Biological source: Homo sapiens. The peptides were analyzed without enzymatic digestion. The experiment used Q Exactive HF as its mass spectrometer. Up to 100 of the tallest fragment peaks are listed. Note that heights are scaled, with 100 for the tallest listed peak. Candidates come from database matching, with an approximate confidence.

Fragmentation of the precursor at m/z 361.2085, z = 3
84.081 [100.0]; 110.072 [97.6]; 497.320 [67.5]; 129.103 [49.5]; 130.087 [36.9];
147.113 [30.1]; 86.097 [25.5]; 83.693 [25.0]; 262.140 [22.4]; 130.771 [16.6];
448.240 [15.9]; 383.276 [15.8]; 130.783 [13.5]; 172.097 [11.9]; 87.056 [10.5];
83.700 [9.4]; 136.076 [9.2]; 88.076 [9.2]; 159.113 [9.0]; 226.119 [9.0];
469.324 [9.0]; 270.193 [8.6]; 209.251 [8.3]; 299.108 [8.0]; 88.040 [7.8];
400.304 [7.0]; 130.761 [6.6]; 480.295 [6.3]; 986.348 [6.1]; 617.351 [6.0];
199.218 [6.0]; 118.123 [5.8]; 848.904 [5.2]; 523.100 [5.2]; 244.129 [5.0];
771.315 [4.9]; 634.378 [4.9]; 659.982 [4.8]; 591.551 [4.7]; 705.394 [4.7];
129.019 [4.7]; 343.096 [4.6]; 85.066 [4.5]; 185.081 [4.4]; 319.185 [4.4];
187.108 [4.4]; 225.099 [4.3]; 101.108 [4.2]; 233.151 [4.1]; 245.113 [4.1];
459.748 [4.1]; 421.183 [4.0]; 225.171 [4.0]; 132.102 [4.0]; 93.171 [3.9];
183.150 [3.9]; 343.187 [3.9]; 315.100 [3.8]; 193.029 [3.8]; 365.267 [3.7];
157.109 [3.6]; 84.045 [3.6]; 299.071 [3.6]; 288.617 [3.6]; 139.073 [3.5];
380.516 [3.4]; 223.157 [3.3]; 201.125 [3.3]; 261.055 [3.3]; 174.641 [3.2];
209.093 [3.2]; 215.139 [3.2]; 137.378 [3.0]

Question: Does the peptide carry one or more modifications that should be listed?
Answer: The answer is no.

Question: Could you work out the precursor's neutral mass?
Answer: It comes to 1080.604 Da, via (m/z − 1.00728) × 3.

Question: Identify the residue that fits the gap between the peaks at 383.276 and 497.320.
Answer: With a residue mass of 114.043, asparagine (N) matches the gap of 114.044.

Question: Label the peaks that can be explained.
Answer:
imm. K-17	84.081
imm. L/I	86.097
imm. N	87.056
imm. D	88.040
imm. K	101.108
imm. H	110.072
y1-18	129.103
y1-17	130.087
y1	147.113
int SV-28	159.113
int SV	187.108
int HS	225.099
y2-18	244.129
y2-17	245.113
y2	262.140
b2	270.193
b3-18	365.267
b3	383.276
y4	448.240
b8-17^2	459.748
a4	469.324
b4-17	480.295
b4	497.320
b5-17	617.351
b5	634.378

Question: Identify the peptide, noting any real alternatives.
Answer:
1) RILNHSVDK: 0.90
2) RIINHSVDK: 0.05

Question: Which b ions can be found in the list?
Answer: b2, b3, b4 and b5.

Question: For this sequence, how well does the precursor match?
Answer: From the calculated m/z, 361.2086, an error of -0.3 ppm follows.

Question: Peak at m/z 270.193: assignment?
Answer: Assignment for m/z 270.193: b2, i.e. the first 2 residues (RI), charge 1+.